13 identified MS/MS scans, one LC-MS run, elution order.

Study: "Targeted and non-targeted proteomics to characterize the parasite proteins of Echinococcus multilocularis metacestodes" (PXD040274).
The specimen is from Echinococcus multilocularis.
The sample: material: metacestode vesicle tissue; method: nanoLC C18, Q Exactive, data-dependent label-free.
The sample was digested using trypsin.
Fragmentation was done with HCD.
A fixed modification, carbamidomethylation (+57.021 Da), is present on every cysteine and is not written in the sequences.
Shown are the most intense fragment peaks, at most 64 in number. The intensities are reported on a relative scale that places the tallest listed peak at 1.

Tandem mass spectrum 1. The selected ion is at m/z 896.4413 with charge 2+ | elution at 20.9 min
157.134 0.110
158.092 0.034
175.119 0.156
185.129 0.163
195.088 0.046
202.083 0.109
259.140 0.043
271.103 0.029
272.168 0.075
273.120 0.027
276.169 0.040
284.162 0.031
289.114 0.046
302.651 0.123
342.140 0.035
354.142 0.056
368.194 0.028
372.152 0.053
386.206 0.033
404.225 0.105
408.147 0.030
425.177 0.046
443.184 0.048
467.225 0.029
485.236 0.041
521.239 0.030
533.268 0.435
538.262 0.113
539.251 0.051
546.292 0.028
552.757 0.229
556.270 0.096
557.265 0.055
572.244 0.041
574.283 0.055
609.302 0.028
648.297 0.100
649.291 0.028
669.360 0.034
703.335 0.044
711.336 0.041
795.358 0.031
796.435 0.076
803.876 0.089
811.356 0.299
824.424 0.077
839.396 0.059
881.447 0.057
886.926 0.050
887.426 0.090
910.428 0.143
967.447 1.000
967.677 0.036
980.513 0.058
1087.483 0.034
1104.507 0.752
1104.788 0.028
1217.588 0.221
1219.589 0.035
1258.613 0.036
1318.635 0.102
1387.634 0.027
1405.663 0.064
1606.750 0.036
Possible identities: {"IASNSTLHGVYDEQTR with an M+1 precursor": "firm"}
PTMs: none
Bonds covered: 14 of 15
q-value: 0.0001
Source protein: Ester hydrolase C11orf54 (EmuJ_000699900, A0A068Y3Y1)
Fragment annotation: {"967.447": "y8", "1104.507": "y9", "533.268": "y4", "811.356": "y6", "552.757": "y9++", "1217.588": "y10", "185.129": "b2", "175.119": "y1", "910.428": "y7", "157.134": "a2", "202.083": "int(SN)", "404.225": "y3", "1318.635": "y11", "648.297": "y5", "556.270": "b6-H2O", "887.426": "precursor-NH3++", "803.876": "y14++", "824.424": "b8", "796.435": "a8", "1405.663": "y12", "839.396": "y15++", "980.513": "b10", "881.447": "b9", "574.283": "b6", "557.265": "b6-NH3", "886.926": "precursor-H2O++", "195.088": "int(HG)", "289.114": "int(SNS)", "703.335": "y12++", "259.140": "y2-NH3", "276.169": "y2", "1606.750": "y14", "1258.613": "b12", "1087.483": "y9-NH3", "669.360": "b7-H2O", "158.092": "y1-NH3", "386.206": "b4", "795.358": "y14-NH3++", "271.103": "int(SNS-H2O)", "368.194": "b4-H2O", "609.302": "y10++", "546.292": "a6", "273.120": "int(ASN)", "1387.634": "b13"}

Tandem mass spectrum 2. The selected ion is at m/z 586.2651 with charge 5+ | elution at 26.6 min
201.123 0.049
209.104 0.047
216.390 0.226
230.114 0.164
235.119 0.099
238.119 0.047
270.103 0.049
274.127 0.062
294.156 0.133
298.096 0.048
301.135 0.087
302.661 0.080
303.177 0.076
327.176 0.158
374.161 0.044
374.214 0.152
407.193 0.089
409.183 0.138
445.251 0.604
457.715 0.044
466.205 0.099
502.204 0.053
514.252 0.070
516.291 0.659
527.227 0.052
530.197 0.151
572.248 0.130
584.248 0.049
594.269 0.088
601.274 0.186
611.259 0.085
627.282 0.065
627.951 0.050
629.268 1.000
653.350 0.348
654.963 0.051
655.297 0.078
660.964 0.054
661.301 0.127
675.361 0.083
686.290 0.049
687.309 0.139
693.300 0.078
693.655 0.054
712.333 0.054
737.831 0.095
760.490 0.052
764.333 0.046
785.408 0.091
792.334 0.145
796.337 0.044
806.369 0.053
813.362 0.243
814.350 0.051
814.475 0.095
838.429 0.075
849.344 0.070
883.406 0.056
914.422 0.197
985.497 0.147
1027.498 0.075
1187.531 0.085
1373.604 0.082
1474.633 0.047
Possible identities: {"GHVDYGYGPTNGPHTWCLTCHAAAGAR with an M+1 precursor": "good", "GHVDYGYGPTN(+0.98)GPHTWCLTCHAAAGAR": "speculative"}
PTMs: only the fixed ones
Bonds covered: 21 of 26
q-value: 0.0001
Source protein: Carbonic anhydrase (EmuJ_000535400, A0A068Y7B2)
Fragment annotation (first sequence): {"629.268": "b6", "516.291": "y6", "445.251": "y5", "653.350": "y7", "914.422": "y9", "601.274": "a6", "327.176": "y7++", "374.214": "y4", "792.334": "b7", "687.309": "y12++", "409.183": "b4", "294.156": "b3", "572.248": "b5", "661.301": "y18+++ isotope", "235.119": "int(PH)", "737.831": "y13++", "407.193": "y8++", "594.269": "y11++", "611.259": "b6-H2O", "1187.531": "y11", "1373.604": "y12", "303.177": "y3", "1027.498": "y10", "514.252": "y10++", "849.344": "b8", "627.282": "y17+++", "883.406": "y16++", "712.333": "y20+++", "660.964": "y18+++", "806.369": "y14++", "270.103": "int(CH-CO)", "298.096": "int(CH)", "209.104": "int(HA)", "764.333": "a7", "796.337": "y8-NH3", "457.715": "y9++"}

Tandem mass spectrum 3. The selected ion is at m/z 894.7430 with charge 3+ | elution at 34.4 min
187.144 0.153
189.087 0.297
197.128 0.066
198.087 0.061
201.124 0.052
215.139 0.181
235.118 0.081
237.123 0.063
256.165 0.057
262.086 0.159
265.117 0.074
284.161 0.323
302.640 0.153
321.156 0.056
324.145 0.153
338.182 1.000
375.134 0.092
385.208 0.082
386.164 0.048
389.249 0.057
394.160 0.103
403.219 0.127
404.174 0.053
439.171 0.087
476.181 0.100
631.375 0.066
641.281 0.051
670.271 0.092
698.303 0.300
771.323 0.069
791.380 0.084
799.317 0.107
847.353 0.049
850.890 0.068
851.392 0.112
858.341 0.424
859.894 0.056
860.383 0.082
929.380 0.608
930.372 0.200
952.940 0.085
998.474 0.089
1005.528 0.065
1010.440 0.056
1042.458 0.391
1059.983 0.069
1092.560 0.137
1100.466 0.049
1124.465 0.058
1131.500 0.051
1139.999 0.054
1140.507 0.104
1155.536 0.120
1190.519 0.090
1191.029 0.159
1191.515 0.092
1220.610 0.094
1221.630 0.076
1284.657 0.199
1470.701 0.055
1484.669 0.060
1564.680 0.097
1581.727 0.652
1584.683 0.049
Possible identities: {"STITCVDWHPNNTLLACGSTDYR with an M+1 precursor": "firm"}
PTMs: only the fixed ones
Bonds covered: 16 of 22
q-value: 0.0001
Source protein: Arp2/3 complex 41 kDa subunit (A0A068Y946)
Fragment annotation: {"338.182": "y2", "1581.727": "y14", "929.380": "y8", "858.341": "y7", "1042.458": "y9", "284.161": "b3-H2O", "698.303": "y6", "189.087": "b2", "215.139": "int(TI)", "262.086": "int(TC)", "1191.029": "y20++ isotope", "187.144": "int(TI-CO)", "324.145": "int(WH)", "403.219": "b4", "1155.536": "y10", "851.392": "y15-NH3++", "1140.507": "y19++ isotope", "476.181": "int(TCVD)", "1564.680": "y14-NH3", "375.134": "int(CVD)", "1190.519": "y20++", "439.171": "int(DWH)", "952.940": "y16++", "791.380": "y14++", "385.208": "b4-H2O", "235.118": "int(HP)", "1059.983": "y18++", "850.890": "y15-H2O++", "197.128": "int(TI-H2O)", "1484.669": "y13", "1010.440": "y17++", "321.156": "y2-NH3", "859.894": "y15++", "1139.999": "y19++", "641.281": "y5", "1131.500": "y19-NH3++", "1100.466": "b9"}

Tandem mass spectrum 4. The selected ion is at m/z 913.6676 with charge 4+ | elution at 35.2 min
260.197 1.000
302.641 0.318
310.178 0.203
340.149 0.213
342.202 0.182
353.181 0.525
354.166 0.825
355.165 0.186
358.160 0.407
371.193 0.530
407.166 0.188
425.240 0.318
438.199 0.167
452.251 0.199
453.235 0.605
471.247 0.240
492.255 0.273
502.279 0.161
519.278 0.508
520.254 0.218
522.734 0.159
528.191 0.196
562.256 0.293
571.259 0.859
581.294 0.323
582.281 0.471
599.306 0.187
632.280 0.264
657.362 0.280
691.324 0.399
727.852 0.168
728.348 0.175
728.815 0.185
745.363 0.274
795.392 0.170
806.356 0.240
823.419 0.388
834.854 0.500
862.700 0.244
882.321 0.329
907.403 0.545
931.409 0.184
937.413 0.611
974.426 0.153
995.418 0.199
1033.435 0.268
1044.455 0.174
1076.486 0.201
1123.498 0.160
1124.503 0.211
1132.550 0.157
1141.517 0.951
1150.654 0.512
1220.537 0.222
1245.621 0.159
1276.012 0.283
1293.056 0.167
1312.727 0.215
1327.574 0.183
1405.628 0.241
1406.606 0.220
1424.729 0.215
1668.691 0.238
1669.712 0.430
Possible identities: {"QIEVEIEPGAPDGHIYSFPDEGEPHTDGDSGDLK with an M+1 precursor": "good"}
PTMs: none
Bonds covered: 15 of 33
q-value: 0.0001
Source protein: Dnaj protein subfamily b 1 (EmuJ_000256000, A0A087W2H1)
Fragment annotation: {"260.197": "y2", "1141.517": "y11", "571.259": "y11++", "354.166": "b3-NH3", "937.413": "y27+++", "453.235": "b4-NH3", "907.403": "y9", "371.193": "b3", "353.181": "b3-H2O", "519.278": "y5", "834.854": "y16++", "582.281": "b5-NH3", "358.160": "int(EVE)", "691.324": "y7", "823.419": "b7-H2O", "581.294": "b5-H2O", "562.256": "y11-H2O++", "1033.435": "y19++", "1405.628": "y27++", "806.356": "y8", "471.247": "int(IEVE)", "1668.691": "y16", "520.254": "int(PDGHI)", "340.149": "int(EVE-H2O)", "1124.503": "y11-H2O isotope", "452.251": "b4-H2O", "528.191": "int(PDEGE)", "407.166": "int(PDGH)", "599.306": "b5", "355.165": "int(EPGA)", "728.815": "y14++", "1327.574": "y13", "342.202": "int(IEV)", "728.348": "b14-NH3++", "1044.455": "y10", "727.852": "b14-H2O++", "1293.056": "y24++", "438.199": "int(PGAPD)", "1123.498": "y11-H2O", "522.734": "y10++"}

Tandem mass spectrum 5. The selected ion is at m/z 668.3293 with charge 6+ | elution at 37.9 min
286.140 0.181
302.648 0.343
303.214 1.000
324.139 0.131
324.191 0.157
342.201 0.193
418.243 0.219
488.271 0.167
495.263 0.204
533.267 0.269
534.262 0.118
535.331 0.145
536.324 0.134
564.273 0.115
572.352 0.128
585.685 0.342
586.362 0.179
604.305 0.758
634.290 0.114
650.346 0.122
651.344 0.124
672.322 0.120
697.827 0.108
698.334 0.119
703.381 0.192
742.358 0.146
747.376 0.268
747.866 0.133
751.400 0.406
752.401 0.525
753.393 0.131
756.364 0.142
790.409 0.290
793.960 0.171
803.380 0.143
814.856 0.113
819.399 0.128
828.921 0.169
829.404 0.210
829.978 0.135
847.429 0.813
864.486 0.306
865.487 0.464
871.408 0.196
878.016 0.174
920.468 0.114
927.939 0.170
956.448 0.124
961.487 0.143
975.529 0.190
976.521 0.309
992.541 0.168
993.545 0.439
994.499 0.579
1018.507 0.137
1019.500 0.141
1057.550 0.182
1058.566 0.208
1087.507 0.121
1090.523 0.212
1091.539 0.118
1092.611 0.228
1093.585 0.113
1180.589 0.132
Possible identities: {"IIDAHTMFTGHTSVVEDVAWHPLHESVFGSVADDKR with an M+1 precursor": "good"}
PTMs: none
Bonds covered: 16 of 35
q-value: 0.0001
Source protein: Retinoblastoma binding protein 4 (EmuJ_000088600, A0A087VXX2)
Fragment annotation: {"303.214": "y2", "847.429": "y8", "604.305": "y5", "994.499": "y9", "790.409": "y7", "533.267": "y4", "747.376": "b14-H2O++", "418.243": "y3", "829.404": "y8-H2O", "342.201": "b3", "703.381": "y6", "286.140": "int(DVA)", "927.939": "b17++", "828.921": "y15++", "324.191": "b3-H2O", "756.364": "b14++", "1180.589": "y11", "651.344": "b6", "1087.507": "b10", "698.334": "b13-H2O++ isotope", "1093.585": "y10", "697.827": "b13-H2O++"}

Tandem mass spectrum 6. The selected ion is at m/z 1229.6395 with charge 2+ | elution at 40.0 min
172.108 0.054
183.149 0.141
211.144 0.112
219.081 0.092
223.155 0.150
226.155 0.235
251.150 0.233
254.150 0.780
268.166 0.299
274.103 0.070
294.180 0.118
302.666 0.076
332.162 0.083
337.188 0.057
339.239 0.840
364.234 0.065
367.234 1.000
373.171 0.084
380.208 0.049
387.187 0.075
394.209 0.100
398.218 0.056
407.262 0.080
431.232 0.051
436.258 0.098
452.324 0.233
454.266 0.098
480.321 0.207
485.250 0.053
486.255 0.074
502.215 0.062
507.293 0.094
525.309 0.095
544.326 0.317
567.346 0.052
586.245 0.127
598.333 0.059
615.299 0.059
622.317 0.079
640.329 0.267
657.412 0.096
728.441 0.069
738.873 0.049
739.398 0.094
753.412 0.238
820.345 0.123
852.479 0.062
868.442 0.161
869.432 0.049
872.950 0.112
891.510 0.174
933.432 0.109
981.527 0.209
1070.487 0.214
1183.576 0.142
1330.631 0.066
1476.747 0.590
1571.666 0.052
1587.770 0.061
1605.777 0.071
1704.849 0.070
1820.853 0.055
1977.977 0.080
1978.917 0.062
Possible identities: {"LPGVISADVEPGGGTTDYAIHIFK with an M+1 precursor": "firm"}
PTMs: none
Bonds covered: 14 of 23
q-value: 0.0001
Source protein: L-threonine 3-dehydrogenase, mitochondrial (EmuJ_000511900, A0A068Y017)
Fragment annotation: {"367.234": "b4", "339.239": "a4", "254.150": "int(PGV)", "1476.747": "y14", "544.326": "y4", "268.166": "b3", "753.412": "b8", "251.150": "int(IH)", "452.324": "a5", "981.527": "b10", "480.321": "b5", "891.510": "y7", "223.155": "int(IH-CO)", "183.149": "a2", "294.180": "y2", "211.144": "b2", "454.266": "int(PGVIS)", "657.412": "y5", "373.171": "int(SADV)", "407.262": "y3", "1977.977": "y19", "387.187": "int(ISAD)", "1605.777": "y15", "274.103": "int(SAD)", "1704.849": "y16", "728.441": "y6", "364.234": "int(IHI)", "852.479": "b9", "1587.770": "y15-H2O", "398.218": "int(HIF)", "485.250": "int(YAIH)", "567.346": "b6", "738.873": "y14++"}

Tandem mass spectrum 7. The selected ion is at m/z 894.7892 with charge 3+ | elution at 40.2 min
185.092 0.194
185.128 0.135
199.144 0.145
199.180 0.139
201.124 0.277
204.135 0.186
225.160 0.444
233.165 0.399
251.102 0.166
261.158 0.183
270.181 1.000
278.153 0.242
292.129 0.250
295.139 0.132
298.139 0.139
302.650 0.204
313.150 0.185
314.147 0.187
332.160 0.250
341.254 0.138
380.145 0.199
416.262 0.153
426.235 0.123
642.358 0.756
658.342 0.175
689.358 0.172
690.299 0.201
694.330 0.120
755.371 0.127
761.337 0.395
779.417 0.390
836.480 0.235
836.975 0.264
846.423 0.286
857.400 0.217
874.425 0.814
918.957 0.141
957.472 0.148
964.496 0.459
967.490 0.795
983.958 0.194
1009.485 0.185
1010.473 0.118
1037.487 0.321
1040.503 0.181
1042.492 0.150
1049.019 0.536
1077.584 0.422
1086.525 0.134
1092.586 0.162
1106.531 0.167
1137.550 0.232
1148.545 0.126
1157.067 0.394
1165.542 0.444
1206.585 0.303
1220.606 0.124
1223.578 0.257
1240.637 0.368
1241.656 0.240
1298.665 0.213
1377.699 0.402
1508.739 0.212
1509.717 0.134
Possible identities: {"VAVVTDYPSQLMHYLGQHPEIQR with an M+1 precursor": "firm"}
PTMs: none
Bonds covered: 14 of 22
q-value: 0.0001
Source protein: Glycerophosphodiester phosphodiesterase (EmuJ_001094000, A0A068YIS8)
Fragment annotation: {"270.181": "b3", "967.490": "y16++", "642.358": "y5", "1049.019": "y17++", "964.496": "y8", "1077.584": "y9", "1377.699": "y11", "1157.067": "y19++", "779.417": "y6", "1240.637": "y10", "1206.585": "y20++", "201.124": "int(VT)", "1508.739": "y12", "380.145": "int(TDY)", "185.092": "int(PS)", "313.150": "int(PSQ)", "1040.503": "y17-NH3++", "689.358": "y11++", "1106.531": "y18++", "416.262": "y3", "199.144": "int(VV)", "918.957": "y15++", "295.139": "int(PSQ-H2O)", "1148.545": "y19-NH3++", "426.235": "int(PSQL)", "694.330": "int(PSQLMH)"}

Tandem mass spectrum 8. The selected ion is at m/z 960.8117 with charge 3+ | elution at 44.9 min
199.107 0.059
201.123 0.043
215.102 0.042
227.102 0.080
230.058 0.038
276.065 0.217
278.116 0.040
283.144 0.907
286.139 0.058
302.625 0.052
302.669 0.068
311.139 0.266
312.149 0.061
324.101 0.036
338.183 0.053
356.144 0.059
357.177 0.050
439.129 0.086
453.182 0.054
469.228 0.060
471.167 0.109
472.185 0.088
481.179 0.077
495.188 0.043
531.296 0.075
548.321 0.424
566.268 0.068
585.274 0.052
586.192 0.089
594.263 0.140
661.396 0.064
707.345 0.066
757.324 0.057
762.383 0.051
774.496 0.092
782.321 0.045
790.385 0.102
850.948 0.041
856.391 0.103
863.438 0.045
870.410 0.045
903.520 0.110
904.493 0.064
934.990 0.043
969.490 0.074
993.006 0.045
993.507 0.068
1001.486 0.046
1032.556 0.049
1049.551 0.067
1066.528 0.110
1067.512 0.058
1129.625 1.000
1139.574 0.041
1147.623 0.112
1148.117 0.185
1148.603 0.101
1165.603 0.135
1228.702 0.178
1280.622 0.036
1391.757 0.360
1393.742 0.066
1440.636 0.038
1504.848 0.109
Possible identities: {"FYCDPVIGDNGHIYVPEELIPIYR with an M+1 precursor": "firm"}
PTMs: only the fixed ones
Bonds covered: 15 of 23
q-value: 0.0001
Source protein: Pyridoxal kinase (A0A068Y8R4)
Fragment annotation: {"1129.625": "y9", "283.144": "a2", "548.321": "y4", "1391.757": "y11", "311.139": "b2", "276.065": "int(CD)", "1148.117": "y20++ isotope", "1228.702": "y10", "1147.623": "y20++", "903.520": "y7", "471.167": "b3", "1504.848": "y12", "774.496": "y6", "586.192": "b4", "472.185": "int(CDPV)", "439.129": "int(YCD)", "227.102": "int(PE)", "531.296": "y4-NH3", "993.507": "y17++ isotope", "1049.551": "y18++", "661.396": "y5", "469.228": "int(PEEL)", "356.144": "int(PEE)", "199.107": "int(PE-CO)", "286.139": "int(IGD)", "338.183": "y2", "1032.556": "y8", "782.321": "b6", "993.006": "y17++", "324.101": "int(YC)"}

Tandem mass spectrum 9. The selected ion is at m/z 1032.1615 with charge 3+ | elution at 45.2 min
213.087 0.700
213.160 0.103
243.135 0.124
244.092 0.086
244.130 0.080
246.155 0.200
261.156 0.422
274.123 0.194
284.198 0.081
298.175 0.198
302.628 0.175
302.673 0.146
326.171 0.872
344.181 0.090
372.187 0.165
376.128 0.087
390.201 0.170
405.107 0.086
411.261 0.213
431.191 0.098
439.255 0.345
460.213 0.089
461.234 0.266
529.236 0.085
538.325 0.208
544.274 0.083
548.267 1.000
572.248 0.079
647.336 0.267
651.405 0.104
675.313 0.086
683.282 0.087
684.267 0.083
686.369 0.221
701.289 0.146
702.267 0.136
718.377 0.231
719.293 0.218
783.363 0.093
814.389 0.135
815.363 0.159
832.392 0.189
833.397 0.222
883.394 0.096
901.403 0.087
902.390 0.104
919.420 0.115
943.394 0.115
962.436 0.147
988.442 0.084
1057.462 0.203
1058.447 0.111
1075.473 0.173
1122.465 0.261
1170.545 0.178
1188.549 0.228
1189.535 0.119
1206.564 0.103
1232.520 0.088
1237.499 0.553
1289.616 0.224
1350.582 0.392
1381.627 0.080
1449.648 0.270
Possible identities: {"ICNTTELSSSIPDLIVLDCEDAVSAENK with an M+1 precursor": "firm"}
PTMs: only the fixed ones
Bonds covered: 17 of 27
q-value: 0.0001
Source protein: Citrate lyase subunit beta protein (A0A068Y3V7)
Fragment annotation: {"548.267": "y5", "326.171": "int(IPD)", "213.087": "int(PD)", "1237.499": "y11", "261.156": "y2", "1350.582": "y12", "439.255": "int(IPDL)", "1449.648": "y13", "647.336": "y6", "461.234": "y4", "1122.465": "y10", "718.377": "y7", "1188.549": "b11-H2O", "833.397": "y8", "719.293": "b6", "538.325": "int(PDLIV)", "298.175": "int(SIP)", "274.123": "b2", "832.392": "b7", "1075.473": "b10-H2O", "390.201": "y3", "372.187": "y3-H2O", "815.363": "b7-NH3", "962.436": "y9", "701.289": "b6-H2O", "702.267": "b6-NH3", "243.135": "int(EL)", "1189.535": "b11-NH3", "919.420": "b8", "902.390": "b8-NH3", "651.405": "int(PDLIVL)", "1206.564": "b11", "213.160": "int(IV)", "344.181": "int(TEL)", "376.128": "int(CNT)", "901.403": "b8-H2O", "244.092": "int(EN)", "405.107": "int(DCE)", "988.442": "b9-H2O", "244.130": "y2-NH3", "572.248": "b5-H2O"}

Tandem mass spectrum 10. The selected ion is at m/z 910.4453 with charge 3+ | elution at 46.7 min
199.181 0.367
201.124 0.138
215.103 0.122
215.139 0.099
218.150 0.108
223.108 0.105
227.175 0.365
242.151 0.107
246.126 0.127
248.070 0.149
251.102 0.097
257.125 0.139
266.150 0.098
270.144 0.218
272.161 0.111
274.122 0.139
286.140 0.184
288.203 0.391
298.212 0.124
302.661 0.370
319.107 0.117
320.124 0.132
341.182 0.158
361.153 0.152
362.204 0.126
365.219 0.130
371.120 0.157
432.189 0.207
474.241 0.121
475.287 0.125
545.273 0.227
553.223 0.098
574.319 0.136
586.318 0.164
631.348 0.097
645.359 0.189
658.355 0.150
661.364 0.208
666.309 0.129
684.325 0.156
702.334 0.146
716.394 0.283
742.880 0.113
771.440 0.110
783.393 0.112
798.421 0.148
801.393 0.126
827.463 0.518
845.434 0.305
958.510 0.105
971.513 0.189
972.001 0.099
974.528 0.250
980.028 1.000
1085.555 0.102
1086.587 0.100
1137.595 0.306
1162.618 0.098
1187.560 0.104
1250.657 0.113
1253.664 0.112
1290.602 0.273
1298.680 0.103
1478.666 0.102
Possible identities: {"EGSDVTLVSYSISVGDCLEAADQLAK with an M+2 precursor": "good"}
PTMs: only the fixed ones
Bonds covered: 9 of 25
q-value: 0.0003
Source protein: Pyruvate dehydrogenase E1 component subunit beta (EmuJ_000956200, A0A068YHS6)
Fragment annotation: {"845.434": "y8", "716.394": "y7", "1290.602": "y12", "645.359": "y6", "371.120": "b4-H2O", "684.325": "b7-H2O", "702.334": "b7", "201.124": "y2-NH3", "574.319": "y5", "801.393": "b8", "783.393": "b8-H2O", "218.150": "y2", "958.510": "y9"}

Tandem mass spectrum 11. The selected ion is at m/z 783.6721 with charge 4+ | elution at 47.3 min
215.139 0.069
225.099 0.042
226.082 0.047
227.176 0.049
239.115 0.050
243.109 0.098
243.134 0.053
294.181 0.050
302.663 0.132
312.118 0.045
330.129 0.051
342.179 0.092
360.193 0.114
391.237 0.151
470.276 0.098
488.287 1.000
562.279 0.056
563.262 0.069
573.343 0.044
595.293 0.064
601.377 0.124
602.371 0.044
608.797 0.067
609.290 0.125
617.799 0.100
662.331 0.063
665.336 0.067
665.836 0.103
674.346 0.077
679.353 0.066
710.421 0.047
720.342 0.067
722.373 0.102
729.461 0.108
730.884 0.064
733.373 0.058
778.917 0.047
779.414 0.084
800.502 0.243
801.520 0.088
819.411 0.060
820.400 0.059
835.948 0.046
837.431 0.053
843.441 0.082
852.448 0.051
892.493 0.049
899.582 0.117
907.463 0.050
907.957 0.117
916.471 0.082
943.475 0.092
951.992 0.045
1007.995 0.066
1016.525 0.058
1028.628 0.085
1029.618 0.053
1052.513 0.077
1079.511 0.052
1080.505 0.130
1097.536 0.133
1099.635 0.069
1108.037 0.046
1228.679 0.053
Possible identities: {"QNVTHVASPYHILLEEAEAEVAKLPPFK with an M+1 precursor": "firm"}
PTMs: none
Bonds covered: 20 of 27
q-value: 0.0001
Source protein: Inorganic pyrophosphatase (EmuJ_000487400, A0A068Y611)
Fragment annotation: {"488.287": "y4", "800.502": "y7", "391.237": "y3", "1097.536": "b10", "1080.505": "b10-NH3", "609.290": "b11-NH3++", "601.377": "y5", "899.582": "y8", "907.957": "b16-NH3++", "729.461": "y6", "665.836": "b12-NH3++", "722.373": "b13-NH3++", "617.799": "b11++", "243.109": "b2", "470.276": "y4-H2O", "943.475": "b17-NH3++", "342.179": "b3", "1028.628": "y9", "779.414": "y14++", "843.441": "b15-NH3++", "916.471": "b16++", "674.346": "b12++", "563.262": "b5-NH3", "1099.635": "y10", "215.139": "int(LE-CO)", "665.336": "b12-H2O++", "608.797": "b11-H2O++", "679.353": "b6", "1007.995": "b18-NH3++", "730.884": "b13++", "662.331": "b6-NH3", "819.411": "b8-H2O", "820.400": "b8-NH3", "1016.525": "b18++", "733.373": "b7-NH3", "562.279": "b5-H2O", "243.134": "int(LE)", "1228.679": "y11", "837.431": "b8", "1079.511": "b10-H2O", "330.129": "int(EEA)", "294.181": "y2", "907.463": "b16-H2O++", "239.115": "int(TH)", "227.176": "int(IL)", "892.493": "y16++", "778.917": "precursor-H2O++++", "226.082": "b2-NH3", "1108.037": "b20-NH3++", "835.948": "y15++", "312.118": "int(EEA-H2O)", "951.992": "b17++", "225.099": "b2-H2O"}

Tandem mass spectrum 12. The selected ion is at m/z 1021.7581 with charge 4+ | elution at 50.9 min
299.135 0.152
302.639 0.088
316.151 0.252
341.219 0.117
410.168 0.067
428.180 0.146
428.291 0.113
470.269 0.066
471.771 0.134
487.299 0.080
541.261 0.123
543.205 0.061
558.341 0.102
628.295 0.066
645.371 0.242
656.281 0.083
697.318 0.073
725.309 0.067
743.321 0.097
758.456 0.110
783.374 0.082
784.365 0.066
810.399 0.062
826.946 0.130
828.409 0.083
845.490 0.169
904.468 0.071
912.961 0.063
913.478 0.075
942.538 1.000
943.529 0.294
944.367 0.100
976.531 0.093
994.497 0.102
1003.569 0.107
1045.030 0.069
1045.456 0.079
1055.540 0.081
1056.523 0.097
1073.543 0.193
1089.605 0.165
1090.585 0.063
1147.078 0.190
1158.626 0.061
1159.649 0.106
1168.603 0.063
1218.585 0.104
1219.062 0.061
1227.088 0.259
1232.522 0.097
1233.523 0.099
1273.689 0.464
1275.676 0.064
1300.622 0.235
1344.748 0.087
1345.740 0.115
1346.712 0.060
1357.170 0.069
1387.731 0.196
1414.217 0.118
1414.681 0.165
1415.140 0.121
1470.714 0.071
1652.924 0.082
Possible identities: {"SLDPNSELSSLLNLFCFGTYGDHKNPSFPSLSAAQLR with an M+1 precursor": "good", "SLDPNSELSSLLN(+0.98)LFCFGTYGDHKNPSFPSLSAAQLR": "speculative"}
PTMs: only the fixed ones
Bonds covered: 21 of 36
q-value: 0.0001
Source protein: Cop9 signalosome complex subunit 7b (EmuJ_000240900, A0A087W225)
Fragment annotation (first sequence): {"942.538": "y9", "1273.689": "y12", "1227.088": "y22++", "316.151": "b3", "645.371": "y6", "1300.622": "y23++", "1387.731": "y13", "1073.543": "y20++", "1147.078": "y21++", "845.490": "y8", "1089.605": "y10", "299.135": "int(PNS)", "428.180": "int(PNSE)", "471.771": "y9++", "826.946": "y15++", "541.261": "int(PNSEL)", "341.219": "int(LLN)", "758.456": "y7", "1218.585": "y22-NH3++", "558.341": "y5", "994.497": "y18++", "743.321": "b7", "487.299": "y4", "904.468": "y17-NH3++", "1470.714": "y26++", "1357.170": "y24++", "1045.030": "y19++", "725.309": "b7-H2O", "470.269": "y4-NH3", "628.295": "int(PNSELS)", "912.961": "y17++", "1158.626": "y11-H2O"}

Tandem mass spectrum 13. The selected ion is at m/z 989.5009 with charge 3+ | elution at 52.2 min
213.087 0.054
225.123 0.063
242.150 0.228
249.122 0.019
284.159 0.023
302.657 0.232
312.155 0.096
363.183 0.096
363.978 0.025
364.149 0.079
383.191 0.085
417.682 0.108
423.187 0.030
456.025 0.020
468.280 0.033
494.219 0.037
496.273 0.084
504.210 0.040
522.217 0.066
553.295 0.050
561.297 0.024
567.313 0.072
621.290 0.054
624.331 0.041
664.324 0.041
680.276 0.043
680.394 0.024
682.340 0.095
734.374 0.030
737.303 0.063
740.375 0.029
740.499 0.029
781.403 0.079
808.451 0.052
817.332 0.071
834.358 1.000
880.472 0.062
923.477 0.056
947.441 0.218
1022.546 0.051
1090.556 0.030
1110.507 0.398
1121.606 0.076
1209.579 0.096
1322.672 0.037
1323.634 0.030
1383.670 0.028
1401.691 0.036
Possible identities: {"IQPDVALADVVGTTFDLVYLPGGMEGMR with an M+2 precursor": "firm"}
PTMs: none
Bonds covered: 15 of 27
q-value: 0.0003
Source protein: Protein DJ 1 (EmuJ_000135900, A0A087VZH9)
Fragment annotation: {"834.358": "y8", "1110.507": "y10", "242.150": "b2", "947.441": "y9", "417.682": "y8++", "1209.579": "y11", "312.155": "int(PDV)", "363.183": "y3", "383.191": "int(PDVA)", "496.273": "int(PDVAL)", "364.149": "int(TFD)", "1121.606": "b11", "567.313": "int(PDVALA)", "817.332": "y8-NH3", "225.123": "b2-NH3", "737.303": "y7", "923.477": "b9", "213.087": "int(PD)", "808.451": "b8", "1022.546": "b10", "553.295": "b5", "680.276": "y6", "624.331": "b6", "1322.672": "y12", "249.122": "int(TF)"}